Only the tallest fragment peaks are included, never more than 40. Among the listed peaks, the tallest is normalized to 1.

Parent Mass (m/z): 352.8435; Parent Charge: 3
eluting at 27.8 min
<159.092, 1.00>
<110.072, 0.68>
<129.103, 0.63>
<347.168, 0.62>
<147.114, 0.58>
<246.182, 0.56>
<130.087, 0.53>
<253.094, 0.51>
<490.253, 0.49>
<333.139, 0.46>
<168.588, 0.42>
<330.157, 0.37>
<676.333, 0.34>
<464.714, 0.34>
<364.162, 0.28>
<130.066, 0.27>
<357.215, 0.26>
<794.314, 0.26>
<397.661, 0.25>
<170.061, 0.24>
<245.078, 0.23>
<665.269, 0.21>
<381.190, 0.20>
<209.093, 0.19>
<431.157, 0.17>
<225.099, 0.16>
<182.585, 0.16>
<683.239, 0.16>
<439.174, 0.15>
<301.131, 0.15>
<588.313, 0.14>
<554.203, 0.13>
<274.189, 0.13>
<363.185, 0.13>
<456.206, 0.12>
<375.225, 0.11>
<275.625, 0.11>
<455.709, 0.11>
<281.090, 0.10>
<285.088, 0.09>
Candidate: KDHWDEVK
Match confidence: 99%
PTMs: none
Formula: C47H69N13O15
Precursor error: +4.8 ppm
Matched intensity: 83%
Bonds covered: 6 of 7
Protein match: MAP kinase-activated protein kinase 3 (MAPKAPK3, Q16644)
Location: 325-332
Species: Homo sapiens
Residues whose order the peaks leave open: D2-H3
Assigned peaks:
147.114 y1+
246.182 y2+
375.225 y3+
490.253 y4+
676.333 y5+
464.714 y7++
381.190 b3+
455.709 b7++
129.103 y1-H2O+
130.087 y1-NH3+
357.215 y3-H2O+
330.157 y5-NH3++
456.206 y7-NH3++
364.162 b3-NH3+
182.585 b3-NH3++
275.625 b4-NH3++
665.269 b5-NH3+
333.139 b5-NH3++
794.314 b6-NH3+
397.661 b6-NH3++
347.168 prec-NH3+++
225.099 int(DH-CO)
245.078 int(DE)
253.094 int(DH)
431.157 int(WDE)
439.174 int(DHW)
554.203 int(DHWD)
110.072 imm(H)
159.092 imm(W)

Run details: Taxonomy: Homo sapiens. Method used for fragmentation: HCD.